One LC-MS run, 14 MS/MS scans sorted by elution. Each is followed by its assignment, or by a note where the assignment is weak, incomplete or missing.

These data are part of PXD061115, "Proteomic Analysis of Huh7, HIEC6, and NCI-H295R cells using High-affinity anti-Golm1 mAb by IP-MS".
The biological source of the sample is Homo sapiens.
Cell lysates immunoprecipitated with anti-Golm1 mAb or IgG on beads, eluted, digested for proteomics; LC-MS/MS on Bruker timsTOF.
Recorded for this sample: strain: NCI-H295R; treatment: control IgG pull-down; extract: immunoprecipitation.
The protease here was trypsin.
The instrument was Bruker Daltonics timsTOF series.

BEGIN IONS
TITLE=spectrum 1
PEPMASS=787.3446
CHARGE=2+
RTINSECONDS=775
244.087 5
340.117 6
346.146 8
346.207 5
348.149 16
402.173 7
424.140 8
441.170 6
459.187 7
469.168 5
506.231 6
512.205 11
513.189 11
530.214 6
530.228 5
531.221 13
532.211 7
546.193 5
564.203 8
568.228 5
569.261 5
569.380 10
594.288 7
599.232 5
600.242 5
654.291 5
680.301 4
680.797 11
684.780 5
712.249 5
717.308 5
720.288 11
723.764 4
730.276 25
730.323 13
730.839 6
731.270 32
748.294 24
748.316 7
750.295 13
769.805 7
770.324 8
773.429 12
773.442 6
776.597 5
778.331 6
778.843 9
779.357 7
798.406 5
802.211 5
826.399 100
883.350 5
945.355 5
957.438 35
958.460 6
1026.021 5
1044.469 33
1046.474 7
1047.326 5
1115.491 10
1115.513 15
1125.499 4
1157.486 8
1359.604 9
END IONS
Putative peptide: NTDQASMPD(-18.01)NTAAQK - 20%; or NTDQASMPDNT(-18.01)AAQK - 20%
Neutral mass: 1572.675 Da
Peaks accounted for (top candidate): y3 (346.207), b4-H2O (441.170), b4 (459.187), b5-H2O (512.205), b5-NH3 (513.189), b5 (530.214), b6-H2O (599.232), b7-H2O (730.276), y14^2 (730.323), b7-NH3 (731.270), b7 (748.294), precursor-H2O^2 (778.331), precursor-NH3^2 (778.843), y8 (826.399), y9 (957.438), y10 (1044.469), y11 (1115.513)

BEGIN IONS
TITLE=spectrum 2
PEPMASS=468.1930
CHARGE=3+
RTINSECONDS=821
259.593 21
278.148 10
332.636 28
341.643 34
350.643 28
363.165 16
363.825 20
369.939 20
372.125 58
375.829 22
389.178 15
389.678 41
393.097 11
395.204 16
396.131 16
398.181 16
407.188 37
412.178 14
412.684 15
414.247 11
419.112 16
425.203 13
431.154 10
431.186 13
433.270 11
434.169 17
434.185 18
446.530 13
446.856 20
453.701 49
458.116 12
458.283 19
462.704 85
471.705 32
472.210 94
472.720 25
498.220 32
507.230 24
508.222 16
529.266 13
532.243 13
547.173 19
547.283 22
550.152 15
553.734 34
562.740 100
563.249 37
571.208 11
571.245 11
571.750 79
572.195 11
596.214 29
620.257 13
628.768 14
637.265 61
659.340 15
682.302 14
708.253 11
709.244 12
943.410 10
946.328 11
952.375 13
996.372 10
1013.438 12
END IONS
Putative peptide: EMEAELEDERK + an aluminium ion in place of three protons (+23.958 Da) (site open) - 90%
Neutral mass: 1401.557 Da
Peaks accounted for: y5-H2O^2 (341.643), y5^2 (350.643), b3-H2O (372.125), int(ELE(+23.96)) (396.131), y6-H2O^2 (398.181), y6^2 (407.188), y3-H2O (414.247), y7-H2O^2 (462.704), y7^2 (471.705), y8-H2O^2 (498.220), y8^2 (507.230), y4-H2O (529.266), y4 (547.283), y9-H2O^2 (562.740), y9^2 (571.750), b5-H2O (572.195), y10-NH3^2 (628.768), y10^2 (637.265), y8 (1013.438)

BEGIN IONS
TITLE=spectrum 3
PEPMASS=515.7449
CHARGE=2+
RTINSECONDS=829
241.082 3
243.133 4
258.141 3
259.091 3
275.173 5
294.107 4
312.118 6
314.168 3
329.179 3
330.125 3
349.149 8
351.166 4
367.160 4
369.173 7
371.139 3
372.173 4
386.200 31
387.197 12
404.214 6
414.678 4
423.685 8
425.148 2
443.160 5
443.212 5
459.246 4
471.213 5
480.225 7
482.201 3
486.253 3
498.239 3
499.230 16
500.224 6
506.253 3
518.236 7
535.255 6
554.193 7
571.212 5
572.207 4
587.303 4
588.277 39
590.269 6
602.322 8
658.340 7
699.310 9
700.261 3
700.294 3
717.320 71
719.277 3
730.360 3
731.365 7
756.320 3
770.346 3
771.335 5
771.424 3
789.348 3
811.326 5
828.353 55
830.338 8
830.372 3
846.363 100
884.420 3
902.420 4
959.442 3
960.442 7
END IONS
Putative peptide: no peptide assigned
Neutral mass: 1029.475 Da

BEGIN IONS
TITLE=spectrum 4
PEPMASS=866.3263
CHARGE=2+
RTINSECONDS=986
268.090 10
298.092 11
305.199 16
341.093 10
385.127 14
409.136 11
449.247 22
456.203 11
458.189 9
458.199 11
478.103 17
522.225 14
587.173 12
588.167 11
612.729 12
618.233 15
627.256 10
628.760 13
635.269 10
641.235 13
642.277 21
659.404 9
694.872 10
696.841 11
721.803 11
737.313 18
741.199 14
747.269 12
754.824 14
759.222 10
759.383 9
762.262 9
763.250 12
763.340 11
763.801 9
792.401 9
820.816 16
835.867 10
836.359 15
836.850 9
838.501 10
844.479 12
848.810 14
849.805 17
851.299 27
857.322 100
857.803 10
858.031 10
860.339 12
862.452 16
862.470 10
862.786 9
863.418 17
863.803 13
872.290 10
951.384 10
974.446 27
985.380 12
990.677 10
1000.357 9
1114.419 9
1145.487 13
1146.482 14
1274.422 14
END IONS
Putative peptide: EC(+57.02)C(+57.02)HGDLLEC(+57.02)AD(-18.01)DR - 45%; or EC(+57.02)C(+57.02)HGDLLEC(+57.02)ADD(-18.01)R - 45%
Neutral mass: 1730.638 Da
Peaks accounted for (top candidate): y4 (458.199), b4 (587.173), y5 (618.233), y12^2 (721.803), b6-H2O (741.199), y6 (747.269), b6 (759.222), precursor-H2O^2 (857.322), precursor-NH3^2 (857.803), b7 (872.290), b8 (985.380), b9 (1114.419), y10 (1145.487), y10 isotope (1146.482)

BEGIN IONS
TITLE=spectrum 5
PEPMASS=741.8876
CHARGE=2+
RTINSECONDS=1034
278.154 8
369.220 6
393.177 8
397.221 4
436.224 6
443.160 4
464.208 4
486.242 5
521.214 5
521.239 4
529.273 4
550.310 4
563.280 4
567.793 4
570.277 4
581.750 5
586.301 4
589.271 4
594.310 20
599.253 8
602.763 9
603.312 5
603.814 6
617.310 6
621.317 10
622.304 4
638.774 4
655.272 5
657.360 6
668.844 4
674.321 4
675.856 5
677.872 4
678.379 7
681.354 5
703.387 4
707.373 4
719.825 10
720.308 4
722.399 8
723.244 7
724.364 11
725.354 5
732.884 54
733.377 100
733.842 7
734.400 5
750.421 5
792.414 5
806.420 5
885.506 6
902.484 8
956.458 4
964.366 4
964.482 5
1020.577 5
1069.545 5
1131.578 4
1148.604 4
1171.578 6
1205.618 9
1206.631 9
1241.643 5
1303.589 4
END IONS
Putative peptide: QIATLH(+57.02)AQVADMK - 75%
Neutral mass: 1481.761 Da
Peaks accounted for: y2 (278.154), y3 (393.177), y5 (563.280), b11-H2O^2 (594.310), b11^2 (603.312), b11^2 isotope (603.814), y11^2 (621.317), b12^2 (668.844), y6-NH3 (674.321), y12^2 (677.872), y12^2 isotope (678.379), b6-H2O (703.387), precursor-H2O^2 (732.884), precursor-NH3^2 (733.377), b8-H2O (902.484), y8 (956.458), y9 (1069.545), b11 (1205.618), b11 isotope (1206.631), y11 (1241.643)

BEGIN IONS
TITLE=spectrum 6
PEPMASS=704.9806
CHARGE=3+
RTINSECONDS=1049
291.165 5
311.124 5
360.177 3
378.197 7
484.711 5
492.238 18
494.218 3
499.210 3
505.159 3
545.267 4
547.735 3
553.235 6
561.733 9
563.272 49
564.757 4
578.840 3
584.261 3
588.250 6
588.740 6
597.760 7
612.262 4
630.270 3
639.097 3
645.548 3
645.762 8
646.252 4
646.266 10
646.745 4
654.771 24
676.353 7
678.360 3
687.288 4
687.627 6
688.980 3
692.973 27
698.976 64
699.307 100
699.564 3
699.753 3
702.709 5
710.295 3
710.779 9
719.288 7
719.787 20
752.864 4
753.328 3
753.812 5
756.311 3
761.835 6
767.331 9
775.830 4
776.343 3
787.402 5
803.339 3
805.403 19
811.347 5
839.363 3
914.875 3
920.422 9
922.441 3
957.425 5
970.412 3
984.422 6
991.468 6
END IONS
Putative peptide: QAQQERDELADEIANSSGK with an aluminium ion in place of three protons (+23.958 Da) (unlocalised) - 90%
Neutral mass: 2111.920 Da
Peaks accounted for: y3 (291.165), y4 (378.197), y5 (492.238), y6-H2O (545.267), b9-NH3^2 (553.235), b9^2 (561.733), y6 (563.272), b10-H2O^2 (588.250), b10-NH3^2 (588.740), b11-H2O^2 (645.762), b11-NH3^2 (646.266), b11^2 (654.771), y7 (676.353), precursor-H2O^3 (698.976), precursor-NH3^3 (699.307), b12-H2O^2 (710.295), b12-NH3^2 (710.779), b12^2 (719.288), y14^2 (752.864), b13-NH3^2 (767.331), b13^2 (775.830), y8-H2O (787.402), y8 (805.403), b14^2 (811.347), y9 (920.422), y17^2 (957.425), y18-NH3^2 (984.422), y10 (991.468)

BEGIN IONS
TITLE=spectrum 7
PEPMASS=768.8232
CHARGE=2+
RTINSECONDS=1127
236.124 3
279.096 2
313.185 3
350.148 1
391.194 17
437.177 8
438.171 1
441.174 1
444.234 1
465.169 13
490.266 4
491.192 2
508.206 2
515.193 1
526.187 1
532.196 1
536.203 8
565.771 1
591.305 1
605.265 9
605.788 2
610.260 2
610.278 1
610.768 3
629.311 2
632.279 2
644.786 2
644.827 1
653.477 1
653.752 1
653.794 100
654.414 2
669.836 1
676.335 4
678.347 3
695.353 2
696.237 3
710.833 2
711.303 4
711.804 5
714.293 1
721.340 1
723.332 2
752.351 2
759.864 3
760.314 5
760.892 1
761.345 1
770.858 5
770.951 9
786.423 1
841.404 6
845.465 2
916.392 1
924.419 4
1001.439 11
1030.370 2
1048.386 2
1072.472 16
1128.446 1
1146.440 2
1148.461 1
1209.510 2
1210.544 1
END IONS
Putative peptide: DDPHAC(+57.02)YSTVFD(-18.01)K - 85%
Elemental formula: C67H93N17O23S
Calculated mass: 1535.6351 Da
Neutral mass: 1535.632 Da
Peaks accounted for: y3 (391.194), a4 (437.177), b4 (465.169), y4 (490.266), b9-H2O^2 (515.193), int(HAC(+57.02)Y) (532.196), b5 (536.203), y5 (591.305), y10^2 (605.265), y11-H2O^2 (644.786), y11^2 (653.794), y6 (678.347), b6 (696.237), y12^2 (711.303), y12^2 isotope (711.804), precursor-NH3^2 (760.314), y7 (841.404), y8 (1001.439), y9 (1072.472), b10-H2O (1128.446), b10 (1146.440), y10 (1209.510)

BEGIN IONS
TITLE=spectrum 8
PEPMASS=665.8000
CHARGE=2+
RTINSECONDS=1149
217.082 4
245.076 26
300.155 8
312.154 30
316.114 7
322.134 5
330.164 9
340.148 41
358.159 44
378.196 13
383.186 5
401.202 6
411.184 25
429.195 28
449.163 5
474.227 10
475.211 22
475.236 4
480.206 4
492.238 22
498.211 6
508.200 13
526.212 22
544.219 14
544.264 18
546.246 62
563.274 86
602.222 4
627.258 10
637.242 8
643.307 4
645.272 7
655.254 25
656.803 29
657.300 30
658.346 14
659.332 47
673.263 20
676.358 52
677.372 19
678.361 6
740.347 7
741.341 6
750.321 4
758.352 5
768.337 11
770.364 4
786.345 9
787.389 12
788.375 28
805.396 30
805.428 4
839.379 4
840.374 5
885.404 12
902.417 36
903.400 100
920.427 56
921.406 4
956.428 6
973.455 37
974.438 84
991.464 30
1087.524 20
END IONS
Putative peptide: DELAD(-18.01)EIANSSGK - 80%; or DELADE(-18.01)IANSSGK - 10%
Neutral mass: 1329.585 Da
Peaks accounted for (top candidate): a2 (217.082), b2 (245.076), a3 (330.164), b3-H2O (340.148), b3 (358.159), y4 (378.196), a4 (401.202), b4-H2O (411.184), b4 (429.195), y5-H2O (474.227), y5-NH3 (475.211), y5 (492.238), b5-H2O (508.200), b5 (526.212), y6-NH3 (546.246), y6 (563.274), a6 (627.258), b6-H2O (637.242), b6 (655.254), precursor-H2O^2 (656.803), precursor-NH3^2 (657.300), y7-H2O (658.346), y7-NH3 (659.332), y7 (676.358), a7 (740.347), b7-H2O (750.321), b7 (768.337), y8-H2O (787.389), y8-NH3 (788.375), y8 (805.396), b8 (839.379), y9 (902.417), y10-NH3 (956.428), y10 (973.455)

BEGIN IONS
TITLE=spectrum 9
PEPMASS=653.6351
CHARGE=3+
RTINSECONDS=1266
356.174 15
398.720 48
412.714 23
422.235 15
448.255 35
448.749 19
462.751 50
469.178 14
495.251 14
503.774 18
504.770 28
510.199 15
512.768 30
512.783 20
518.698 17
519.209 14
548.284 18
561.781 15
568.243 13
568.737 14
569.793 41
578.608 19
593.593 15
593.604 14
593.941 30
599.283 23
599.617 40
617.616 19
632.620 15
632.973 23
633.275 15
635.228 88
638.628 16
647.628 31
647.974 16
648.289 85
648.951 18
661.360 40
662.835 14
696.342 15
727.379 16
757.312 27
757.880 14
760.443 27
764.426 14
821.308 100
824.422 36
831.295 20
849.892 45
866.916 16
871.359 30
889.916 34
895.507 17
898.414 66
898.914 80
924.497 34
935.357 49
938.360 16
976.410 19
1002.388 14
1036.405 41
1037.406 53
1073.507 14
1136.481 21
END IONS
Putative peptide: YPIEHGIITNWDD(-18.01)M(+15.99)EK - 15%; or YPIEHGIITNWD(-18.01)DM(+15.99)EK - 15%; or YPIEHGIITNWDDM(+15.99)E(-18.01)K - 5%
Neutral mass: 1957.883 Da
Peaks accounted for (top candidate): b9-H2O^2 (503.774), y8-NH3^2 (510.199), b9^2 (512.783), y8^2 (518.698), b10^2 (569.793), y15^3 (599.283), y15^3 isotope (599.617), y5 (635.228), precursor-H2O^3 (647.628), b11^2 (662.835), y6-CH4SO (757.312), y6 (821.308), y14^2 (849.892), y7-CH4SO (871.359), y15-NH3^2 (889.916), y15^2 (898.414), y15^2 isotope (898.914), y7 (935.357), y8 (1036.405), y8 isotope (1037.406)

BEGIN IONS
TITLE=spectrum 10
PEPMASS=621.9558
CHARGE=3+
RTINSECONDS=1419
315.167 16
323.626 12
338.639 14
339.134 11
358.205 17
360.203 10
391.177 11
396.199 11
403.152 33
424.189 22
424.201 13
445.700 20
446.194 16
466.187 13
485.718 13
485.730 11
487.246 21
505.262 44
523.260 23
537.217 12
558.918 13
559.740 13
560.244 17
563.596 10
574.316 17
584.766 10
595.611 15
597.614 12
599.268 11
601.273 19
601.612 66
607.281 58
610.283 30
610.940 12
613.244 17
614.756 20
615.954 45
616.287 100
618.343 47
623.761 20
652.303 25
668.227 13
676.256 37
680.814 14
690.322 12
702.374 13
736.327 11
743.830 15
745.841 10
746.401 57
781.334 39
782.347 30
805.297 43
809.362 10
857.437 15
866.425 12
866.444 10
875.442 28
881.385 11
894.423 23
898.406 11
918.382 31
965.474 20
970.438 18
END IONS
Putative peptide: HSQAVEELAEQLEQTK and an aluminium ion in place of three protons (+23.958 Da), position not fixed by the fragments - 90%
Neutral mass: 1862.846 Da
Peaks accounted for: b6^2 (338.639), y3-H2O (358.205), a4 (396.199), b7^2 (403.152), b4 (424.189), y4-H2O (487.246), y4 (505.262), b5 (523.260), b10^2 (559.740), b10^2 isotope (560.244), b11-H2O^2 (614.756), precursor-H2O^3 (615.954), precursor-NH3^3 (616.287), y5 (618.343), b11^2 (623.761), b6 (676.256), b13-NH3^2 (736.327), y6 (746.401), b7 (805.297), y7-H2O (857.437), y7 (875.442), b8 (918.382)

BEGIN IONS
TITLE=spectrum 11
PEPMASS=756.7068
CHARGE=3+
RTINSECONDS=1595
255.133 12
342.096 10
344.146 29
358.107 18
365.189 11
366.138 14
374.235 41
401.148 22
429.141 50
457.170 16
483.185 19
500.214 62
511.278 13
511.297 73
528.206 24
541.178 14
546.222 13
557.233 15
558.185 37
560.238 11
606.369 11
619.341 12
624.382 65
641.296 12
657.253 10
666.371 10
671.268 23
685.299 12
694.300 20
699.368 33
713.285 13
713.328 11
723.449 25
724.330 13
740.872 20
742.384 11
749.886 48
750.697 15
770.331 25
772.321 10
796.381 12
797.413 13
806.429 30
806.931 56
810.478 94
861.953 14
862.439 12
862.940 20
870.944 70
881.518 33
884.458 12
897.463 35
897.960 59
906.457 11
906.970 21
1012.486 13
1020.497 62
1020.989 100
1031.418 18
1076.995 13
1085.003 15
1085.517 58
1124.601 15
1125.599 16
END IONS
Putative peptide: VEDMAE(-18.01)LTC(+57.02)LNEASVLHNLK - 65%; or VED(-18.01)MAELTC(+57.02)LNEASVLHNLK - 15%
Neutral mass: 2267.099 Da
Peaks accounted for (top candidate): b3 (344.146), int(LHN) (365.189), y3 (374.235), int(DMAE(-18.01)) (429.141), b4-H2O (457.170), y4 (511.297), b5-H2O (528.206), b5 (546.222), y11^2 (619.341), y5 (624.382), b6 (657.253), y12^2 (699.368), y6 (723.449), y13-H2O^2 (740.872), y13^2 (749.886), precursor-H2O^3 (750.697), b7 (770.331), y14-H2O^2 (797.413), y14^2 (806.429), y14^2 isotope (806.931), y7 (810.478), y15^2 (861.953), y8 (881.518), y16^2 (897.463), y16^2 isotope (897.960), y18^2 (1020.497), b9 (1031.418), y10 (1124.601), y10 isotope (1125.599)

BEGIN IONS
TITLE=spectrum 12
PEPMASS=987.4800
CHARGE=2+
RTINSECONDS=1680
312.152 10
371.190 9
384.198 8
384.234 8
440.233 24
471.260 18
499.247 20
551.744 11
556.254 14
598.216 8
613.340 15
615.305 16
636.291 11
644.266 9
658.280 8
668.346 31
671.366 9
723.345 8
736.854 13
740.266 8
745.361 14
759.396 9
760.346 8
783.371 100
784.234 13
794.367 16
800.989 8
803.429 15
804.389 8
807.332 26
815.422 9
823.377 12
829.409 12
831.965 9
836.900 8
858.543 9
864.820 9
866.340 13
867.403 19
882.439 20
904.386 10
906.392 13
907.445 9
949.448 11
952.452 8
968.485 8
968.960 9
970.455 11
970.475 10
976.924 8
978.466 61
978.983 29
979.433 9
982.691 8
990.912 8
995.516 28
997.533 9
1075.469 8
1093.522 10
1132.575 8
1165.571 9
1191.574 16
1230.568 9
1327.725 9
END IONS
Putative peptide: LQQELDDLLVDLDHQR, carrying an aluminium ion in place of three protons (+23.958 Da) at an undetermined site - 40%
Neutral mass: 1972.945 Da
Peaks accounted for: int(QEL) (371.190), y3 (440.233), b4 (499.247), y5 (668.346), y6 (783.371), y13-NH3^2 (794.367), b7 (866.340), y7 (882.439), precursor-H2O^2 (978.466), b8 (979.433), y8 (995.516), b9-NH3 (1075.469), b10 (1191.574)

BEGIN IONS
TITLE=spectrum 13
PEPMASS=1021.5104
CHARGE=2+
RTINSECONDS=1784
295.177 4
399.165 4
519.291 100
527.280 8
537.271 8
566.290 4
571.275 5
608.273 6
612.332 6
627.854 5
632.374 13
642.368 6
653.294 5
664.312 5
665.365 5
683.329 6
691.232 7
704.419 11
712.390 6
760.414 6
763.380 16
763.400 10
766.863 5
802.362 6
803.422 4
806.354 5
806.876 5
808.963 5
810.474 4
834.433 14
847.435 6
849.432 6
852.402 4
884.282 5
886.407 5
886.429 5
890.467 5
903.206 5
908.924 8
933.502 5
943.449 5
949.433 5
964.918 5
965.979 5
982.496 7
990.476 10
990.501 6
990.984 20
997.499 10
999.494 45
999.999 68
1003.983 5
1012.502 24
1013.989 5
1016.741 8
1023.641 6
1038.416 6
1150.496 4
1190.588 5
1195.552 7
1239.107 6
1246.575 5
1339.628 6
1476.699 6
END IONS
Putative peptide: IIGLDQVAGMSETALPGAFK, carrying an aluminium ion in place of three protons (+23.958 Da) at an undetermined site - 40%
Neutral mass: 2041.006 Da
Peaks accounted for: y5 (519.291), y6 (632.374), b6 (664.312), b7 (763.400), b8 (834.433), y9 (933.502), precursor-H2O^2 (1012.502), y12-H2O (1190.588), b13 (1339.628)

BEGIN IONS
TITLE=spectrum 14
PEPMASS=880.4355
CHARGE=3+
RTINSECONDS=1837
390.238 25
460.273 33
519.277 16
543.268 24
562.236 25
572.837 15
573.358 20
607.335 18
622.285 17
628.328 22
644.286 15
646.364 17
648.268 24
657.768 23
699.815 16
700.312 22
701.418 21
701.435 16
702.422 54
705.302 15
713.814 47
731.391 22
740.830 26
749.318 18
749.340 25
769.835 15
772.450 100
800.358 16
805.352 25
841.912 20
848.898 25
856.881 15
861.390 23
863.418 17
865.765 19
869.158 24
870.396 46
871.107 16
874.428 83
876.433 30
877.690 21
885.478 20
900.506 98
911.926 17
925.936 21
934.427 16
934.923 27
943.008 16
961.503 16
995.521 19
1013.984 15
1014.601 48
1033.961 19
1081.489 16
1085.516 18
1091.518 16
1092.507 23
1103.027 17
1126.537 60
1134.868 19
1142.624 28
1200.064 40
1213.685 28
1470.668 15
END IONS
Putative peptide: KLEGDSTDLSDQIAELQAQIAELK with an aluminium ion in place of three protons (+23.958 Da) (unlocalised) - 40%
Neutral mass: 2638.285 Da
Peaks accounted for: y4 (460.273), b5 (543.268), y5 (573.358), y11^2 (607.335), b12-H2O^2 (648.268), y6 (701.418), b13-NH3^2 (705.302), b13^2 (713.814), b14-NH3^2 (740.830), b14^2 (749.340), y7 (772.450), b15-NH3^2 (805.352), b16-H2O^2 (861.390), b16^2 (870.396), precursor-H2O^3 (874.428), y16^2 (885.478), y8 (900.506), b17^2 (934.427), b17^2 isotope (934.923), b19^2 (1033.961), b20-H2O^2 (1081.489), y21-NH3^2 (1126.537), y10 (1142.624), y11 (1213.685)